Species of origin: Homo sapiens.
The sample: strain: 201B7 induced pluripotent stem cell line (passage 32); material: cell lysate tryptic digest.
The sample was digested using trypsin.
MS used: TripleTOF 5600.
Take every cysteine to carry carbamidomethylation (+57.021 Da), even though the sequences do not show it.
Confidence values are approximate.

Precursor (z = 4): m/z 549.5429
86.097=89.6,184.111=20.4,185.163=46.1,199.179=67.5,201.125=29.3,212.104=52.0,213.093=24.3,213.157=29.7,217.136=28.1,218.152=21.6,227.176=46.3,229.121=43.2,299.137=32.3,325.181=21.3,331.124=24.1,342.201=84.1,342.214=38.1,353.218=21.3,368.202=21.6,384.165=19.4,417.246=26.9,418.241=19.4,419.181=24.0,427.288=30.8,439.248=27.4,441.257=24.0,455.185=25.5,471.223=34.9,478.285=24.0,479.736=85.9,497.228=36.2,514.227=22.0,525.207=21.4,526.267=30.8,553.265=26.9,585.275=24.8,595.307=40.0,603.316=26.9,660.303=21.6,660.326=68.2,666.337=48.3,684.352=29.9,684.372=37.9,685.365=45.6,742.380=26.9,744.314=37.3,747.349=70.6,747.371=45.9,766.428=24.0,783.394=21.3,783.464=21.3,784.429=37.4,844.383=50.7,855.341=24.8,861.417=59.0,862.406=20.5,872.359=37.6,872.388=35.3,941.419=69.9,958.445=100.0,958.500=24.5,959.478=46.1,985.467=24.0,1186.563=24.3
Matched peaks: 86.097: L/I immonium | 185.163: a(2) | 201.125: y(2)-17 | 213.157: b(2) | 218.152: y(2) | 299.137: int PNS | 331.124: int SGGE | 417.246: y(4) | 471.223: y(10)-17^2 | 479.736: y(10)^2 | 585.275: y(12)-17^2 | 603.316: y(6) | 660.326: y(7) | 684.372: b(8) | 747.371: y(8) | 766.428: b(9)-17 | 844.383: y(9)-17 | 861.417: y(9) | 941.419: y(10)-17 | 958.445: y(10) | 1186.563: y(12)
Match: LVGQGASAVLLDLPNSGGEAQAK, strong
Calculated monoisotopic mass: 2194.1594 Da
Precursor mass error: -7.7 ppm
Intensity explained: 40%
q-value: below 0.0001
Protein: 3-hydroxyacyl-CoA dehydrogenase type-2 (HSD17B10, Q99714)
Position in protein: 30-52
Precursor neutral mass: 2194.142 Da
Residues whose order the peaks leave open: L1-V2, G3-A8, V9-L11, D12-L13, G18-E19, A20-Q21, A22-K23